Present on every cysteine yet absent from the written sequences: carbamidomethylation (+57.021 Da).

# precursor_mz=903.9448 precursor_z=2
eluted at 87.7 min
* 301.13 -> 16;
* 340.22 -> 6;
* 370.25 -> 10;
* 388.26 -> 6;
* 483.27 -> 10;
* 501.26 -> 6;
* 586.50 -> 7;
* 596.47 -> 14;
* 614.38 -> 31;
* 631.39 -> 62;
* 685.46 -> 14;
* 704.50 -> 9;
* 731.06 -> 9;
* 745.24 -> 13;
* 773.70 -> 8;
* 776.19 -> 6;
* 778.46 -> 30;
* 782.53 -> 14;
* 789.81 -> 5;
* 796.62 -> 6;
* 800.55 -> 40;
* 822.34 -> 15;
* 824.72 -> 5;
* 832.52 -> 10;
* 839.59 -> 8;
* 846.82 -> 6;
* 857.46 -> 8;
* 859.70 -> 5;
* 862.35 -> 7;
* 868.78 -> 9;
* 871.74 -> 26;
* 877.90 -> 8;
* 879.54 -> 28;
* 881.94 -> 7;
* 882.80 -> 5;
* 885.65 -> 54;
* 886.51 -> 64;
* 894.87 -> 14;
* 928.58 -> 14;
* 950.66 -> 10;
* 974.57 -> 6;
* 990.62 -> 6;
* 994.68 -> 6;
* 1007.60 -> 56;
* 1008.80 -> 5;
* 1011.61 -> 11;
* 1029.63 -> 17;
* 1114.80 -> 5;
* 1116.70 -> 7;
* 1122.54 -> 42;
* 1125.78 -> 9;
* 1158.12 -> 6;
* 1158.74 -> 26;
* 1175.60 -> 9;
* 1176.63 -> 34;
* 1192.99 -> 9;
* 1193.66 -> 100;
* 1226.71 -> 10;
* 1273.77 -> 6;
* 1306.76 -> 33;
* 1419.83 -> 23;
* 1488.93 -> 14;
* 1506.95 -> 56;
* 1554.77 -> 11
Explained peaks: 631.39 -> y_5, 778.46 -> y_6, 879.54 -> y_7, 950.66 -> y_8, 1007.60 -> y_9, 1122.54 -> y_10, 1193.66 -> y_11, 1306.76 -> y_12, 1419.83 -> y_13, 1506.95 -> y_14, 301.13 -> b_2, 388.26 -> b_3, 501.26 -> b_4, 614.38 -> b_5, 685.46 -> b_6, 800.55 -> b_7, 857.46 -> b_8, 928.58 -> b_9, 1029.63 -> b_10, 1176.63 -> b_11, 1273.77 -> b_12, 990.62 -> y_9-NH3, 1175.60 -> y_11-H2O, 1488.93 -> y_14-H2O, 370.25 -> b_3-H2O, 483.27 -> b_4-H2O, 596.47 -> b_5-H2O, 782.53 -> b_7-H2O, 839.59 -> b_8-H2O, 1011.61 -> b_10-H2O, 1158.74 -> b_11-H2O, 586.50 -> a_5, 894.87 -> precursor-H2O²⁺, 1008.80 -> y_9 13C
Possible identities:
1. YHSLIADGATFPNCLK	secure
PTMs: only the fixed ones
Chemical formula: C81H123N21O24S
Calculated monoisotopic mass: 1805.8771 Da
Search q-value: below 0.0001
Precursor neutral mass: 1805.875 Da
Order not fixed by the main ion series: Y1-H2, N13-K16

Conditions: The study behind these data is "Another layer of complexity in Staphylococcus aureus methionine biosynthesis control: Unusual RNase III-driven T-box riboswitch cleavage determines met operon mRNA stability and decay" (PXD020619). In terms of species, the sample is from Staphylococcus aureus subsp. aureus str. Newman. Proteins were subjected to digestion with trypsin. Fragment ions were generated by CID. Fragment masses are of low resolution, good to about 0.5 m/z.